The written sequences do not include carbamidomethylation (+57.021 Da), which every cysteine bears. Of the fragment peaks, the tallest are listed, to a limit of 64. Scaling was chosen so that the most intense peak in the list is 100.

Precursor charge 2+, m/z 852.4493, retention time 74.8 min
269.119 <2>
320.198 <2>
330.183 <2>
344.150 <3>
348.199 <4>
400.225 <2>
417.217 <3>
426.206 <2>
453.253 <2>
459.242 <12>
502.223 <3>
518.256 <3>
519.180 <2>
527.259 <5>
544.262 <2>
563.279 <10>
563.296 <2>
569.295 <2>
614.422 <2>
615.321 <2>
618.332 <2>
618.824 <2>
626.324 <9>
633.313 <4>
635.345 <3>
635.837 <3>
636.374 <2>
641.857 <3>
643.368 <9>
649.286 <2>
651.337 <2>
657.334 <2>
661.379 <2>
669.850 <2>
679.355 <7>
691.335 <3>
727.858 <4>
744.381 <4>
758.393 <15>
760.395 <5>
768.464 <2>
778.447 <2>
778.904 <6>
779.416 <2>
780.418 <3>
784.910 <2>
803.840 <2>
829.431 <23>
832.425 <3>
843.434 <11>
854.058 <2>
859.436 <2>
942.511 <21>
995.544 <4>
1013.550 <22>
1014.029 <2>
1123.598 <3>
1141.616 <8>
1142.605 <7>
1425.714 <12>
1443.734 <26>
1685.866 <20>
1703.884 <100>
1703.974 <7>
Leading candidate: FLSSQQALADLAHFR
Estimated confidence: 99%
Calculated monoisotopic mass: 1702.8791 Da | Error: +2.9 ppm | Share of listed intensity explained: 70% | Backbone bonds with an ion: 10 of 14 | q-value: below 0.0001 | Observed mass: 1702.884 Da | Residues whose order the peaks leave open: L11-A12, H13-R15
Interpreted peaks:
mz,ion
1703.884,p
1443.734,y13
829.431,y7
1013.550,y9
942.511,y8
758.393,y6
459.242,y3
1425.714,y13-18
843.434,p-18^2+
563.279,b5
643.368,y5
626.324,y11-18^2+
1141.616,y10
778.904,y14^2+
744.381,b7-18
995.544,y9-18
1123.598,y10-18
417.217,b4-18
635.345,y11^2+
691.335,b6
669.850,y12-18^2+
320.198,a3
330.183,b3-18

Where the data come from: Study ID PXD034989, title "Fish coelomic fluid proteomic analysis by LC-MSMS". The proteins were cleaved with trypsin. MS instrument: timsTOF Pro.